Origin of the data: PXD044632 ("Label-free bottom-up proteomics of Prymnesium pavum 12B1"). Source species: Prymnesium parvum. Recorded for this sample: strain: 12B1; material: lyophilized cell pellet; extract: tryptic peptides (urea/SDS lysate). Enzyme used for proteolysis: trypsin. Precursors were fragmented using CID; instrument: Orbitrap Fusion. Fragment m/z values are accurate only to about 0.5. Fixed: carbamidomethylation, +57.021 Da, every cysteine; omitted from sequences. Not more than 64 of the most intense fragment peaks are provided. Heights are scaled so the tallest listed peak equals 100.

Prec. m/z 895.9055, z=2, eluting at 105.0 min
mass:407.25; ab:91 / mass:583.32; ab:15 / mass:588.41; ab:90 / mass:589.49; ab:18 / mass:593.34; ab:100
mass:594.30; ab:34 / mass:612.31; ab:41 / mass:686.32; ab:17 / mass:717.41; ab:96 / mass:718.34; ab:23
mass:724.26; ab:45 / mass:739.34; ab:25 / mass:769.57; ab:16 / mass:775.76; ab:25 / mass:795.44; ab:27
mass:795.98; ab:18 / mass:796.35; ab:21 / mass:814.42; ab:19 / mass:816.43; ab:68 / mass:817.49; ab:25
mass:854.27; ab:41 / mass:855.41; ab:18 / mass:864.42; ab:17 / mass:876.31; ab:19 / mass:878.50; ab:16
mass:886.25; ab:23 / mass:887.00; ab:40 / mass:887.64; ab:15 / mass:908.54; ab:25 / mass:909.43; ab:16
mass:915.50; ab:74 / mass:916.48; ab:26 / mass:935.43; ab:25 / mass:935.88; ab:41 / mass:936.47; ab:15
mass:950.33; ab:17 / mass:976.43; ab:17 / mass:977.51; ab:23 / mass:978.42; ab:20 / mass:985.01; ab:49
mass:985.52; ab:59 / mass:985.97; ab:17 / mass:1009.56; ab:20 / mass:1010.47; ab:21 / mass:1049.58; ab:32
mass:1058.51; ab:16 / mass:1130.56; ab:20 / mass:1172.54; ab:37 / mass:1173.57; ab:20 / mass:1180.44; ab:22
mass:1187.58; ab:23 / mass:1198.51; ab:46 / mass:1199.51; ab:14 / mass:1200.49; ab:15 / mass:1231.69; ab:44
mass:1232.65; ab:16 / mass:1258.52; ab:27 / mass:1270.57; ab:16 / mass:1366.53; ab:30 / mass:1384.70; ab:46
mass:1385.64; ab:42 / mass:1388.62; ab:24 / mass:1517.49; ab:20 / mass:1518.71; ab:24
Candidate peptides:
1) LCESEYTLAMWPYK (near certain)
PTMs: only the fixed ones | Molecular formula: C82H119N17O24S2 | Monoisotopic mass: 1789.8055 Da | Precursor mass error: -5.1 ppm | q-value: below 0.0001 | Source protein: glucose-6-phosphate 1-epimerase (AB1Y20_009316, A0AB34K1R4) | Protein's organism: Prymnesium parvum | Precursor neutral mass: 1789.796 Da | Order not shown by the fragments: L1-E3, S4-E5, P12-K14
Fragment ions: y3 (407.25); y4 (593.34); y4 isotope (594.30); y5 (724.26); y6 (795.44); precursor-H2O++ (887.00); y7 (908.54); y7 isotope (909.43); y8 (1009.56); y9 (1172.54); y9 isotope (1173.57); b10-H2O (1180.44); b10 (1198.51); b10 isotope (1199.51); b11-H2O (1366.53); b11 (1384.70); b11 isotope (1385.64); y11 (1388.62)